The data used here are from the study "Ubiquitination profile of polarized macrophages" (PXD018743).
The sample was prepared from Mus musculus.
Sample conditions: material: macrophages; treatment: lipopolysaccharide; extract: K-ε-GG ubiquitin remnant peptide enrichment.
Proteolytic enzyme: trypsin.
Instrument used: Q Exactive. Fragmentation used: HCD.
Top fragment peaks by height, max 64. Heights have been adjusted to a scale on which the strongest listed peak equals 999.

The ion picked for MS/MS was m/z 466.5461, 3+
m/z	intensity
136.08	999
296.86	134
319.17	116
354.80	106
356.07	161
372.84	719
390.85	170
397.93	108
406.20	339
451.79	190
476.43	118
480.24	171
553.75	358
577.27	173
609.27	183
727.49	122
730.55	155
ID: YQM[Oxidation]HSSK[GG]SSGR
Estimated probability: 90%
Theoretical neutral mass: 1396.6154 Da | Explained intensity: 50% | Bonds covered: 4 of 10 | Observed mass: 1396.616 Da | Order taken from the database: Y1-Q2, H4-K7, S9-R11
Annotation:
- immonium Y, 136.08
- y3, 319.17
- y4, 406.20
- y8 2+, 480.24
- y9 2+, 553.75
- y10-NH3 2+, 609.27